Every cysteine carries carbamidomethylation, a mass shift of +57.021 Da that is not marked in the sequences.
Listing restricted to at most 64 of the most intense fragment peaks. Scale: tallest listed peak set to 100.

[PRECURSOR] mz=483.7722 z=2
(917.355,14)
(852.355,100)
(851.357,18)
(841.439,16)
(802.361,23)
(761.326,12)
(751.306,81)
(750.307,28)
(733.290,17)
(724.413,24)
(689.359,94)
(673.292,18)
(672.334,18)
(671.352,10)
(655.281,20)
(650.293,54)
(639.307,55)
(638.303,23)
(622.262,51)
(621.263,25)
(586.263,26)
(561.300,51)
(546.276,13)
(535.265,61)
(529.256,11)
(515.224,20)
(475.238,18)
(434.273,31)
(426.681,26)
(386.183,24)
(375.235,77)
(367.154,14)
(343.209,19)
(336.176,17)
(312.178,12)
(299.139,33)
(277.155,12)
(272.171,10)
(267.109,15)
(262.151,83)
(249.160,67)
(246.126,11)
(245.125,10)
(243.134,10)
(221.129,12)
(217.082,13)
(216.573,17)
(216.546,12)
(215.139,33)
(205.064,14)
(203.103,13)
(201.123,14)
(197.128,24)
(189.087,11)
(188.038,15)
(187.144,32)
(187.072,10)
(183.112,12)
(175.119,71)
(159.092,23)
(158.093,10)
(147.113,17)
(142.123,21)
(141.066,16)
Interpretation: IENIHVGGK
P(correct): 0.85
Competing matches: -
Modifications: none; Calculated mass: 965.5294 Da; Intensity explained: 10%; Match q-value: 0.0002; Protein: AP-3 complex subunit beta-1 (AP3B1, Q32PG1); Measured neutral mass: 965.530 Da; Order not shown by the fragments: I1-E2, N3-G8
Annotation:
mz,ion
147.113,y1
215.139,a2
243.134,b2
689.359,b6-NH3
724.413,y7
Further peaks fit a co-eluting peptide: TFHEASEDCISR (3+), giving y1 175.119, y2 262.151, y3 375.235, b3 386.183, b4 515.224, y4 535.265, b5 586.263, y5 650.293, b6 673.292

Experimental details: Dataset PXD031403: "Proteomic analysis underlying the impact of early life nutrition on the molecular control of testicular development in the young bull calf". Sample species: Bos taurus. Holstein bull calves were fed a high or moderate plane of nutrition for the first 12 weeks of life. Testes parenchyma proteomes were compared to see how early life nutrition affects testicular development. Recorded for this sample: material: testes parenchyma. Proteins were digested with trypsin. The measurements used Q Exactive as the mass spectrometer and HCD for fragmentation.